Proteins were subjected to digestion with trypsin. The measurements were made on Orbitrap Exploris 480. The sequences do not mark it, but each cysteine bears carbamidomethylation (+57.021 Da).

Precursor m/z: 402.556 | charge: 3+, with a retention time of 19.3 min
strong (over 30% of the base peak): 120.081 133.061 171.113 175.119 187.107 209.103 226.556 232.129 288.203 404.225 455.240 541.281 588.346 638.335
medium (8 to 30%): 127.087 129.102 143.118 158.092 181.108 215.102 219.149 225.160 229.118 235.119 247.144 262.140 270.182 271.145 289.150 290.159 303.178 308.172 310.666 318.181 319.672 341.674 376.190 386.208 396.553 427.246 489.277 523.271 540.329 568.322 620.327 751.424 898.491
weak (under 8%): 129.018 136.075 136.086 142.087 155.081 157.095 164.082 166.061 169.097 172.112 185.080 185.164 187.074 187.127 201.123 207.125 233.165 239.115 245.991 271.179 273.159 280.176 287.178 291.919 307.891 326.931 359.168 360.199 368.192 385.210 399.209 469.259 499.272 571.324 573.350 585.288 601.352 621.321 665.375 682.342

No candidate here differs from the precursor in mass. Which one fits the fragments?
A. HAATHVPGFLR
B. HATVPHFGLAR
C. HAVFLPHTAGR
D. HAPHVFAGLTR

Choose C, HAVFLPHTAGR. Count the b and y ions that match: 3 for A, 2 for B, 14 for C and 2 for D.

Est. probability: 99%
Explained peaks: [(120.081, "imm. F"), (143.118, "int. AV-CO"), (158.092, "y1-NH3"), (171.113, "int. AV"), (175.119, "y1"), (181.108, "a2"), (207.125, "int. PH-CO"), (209.103, "b2"), (219.149, "int. VF-CO"), (235.119, "int. PH"), (239.115, "int. HT"), (247.144, "int. VF"), (262.140, "y5-H2O++"), (271.145, "y5++"), (280.176, "a3"), (290.159, "b3-H2O"), (303.178, "y3"), (308.172, "b3"), (310.666, "y6-H2O++"), (318.181, "int. AVF"), (319.672, "y6++"), (396.553, "precursor-H2O+++"), (404.225, "y4"), (427.246, "a4"), (455.240, "b4"), (523.271, "y5-H2O"), (540.329, "a5"), (541.281, "y5"), (568.322, "b5"), (620.327, "y6-H2O"), (638.335, "y6"), (665.375, "b6"), (751.424, "y7"), (898.491, "y8")]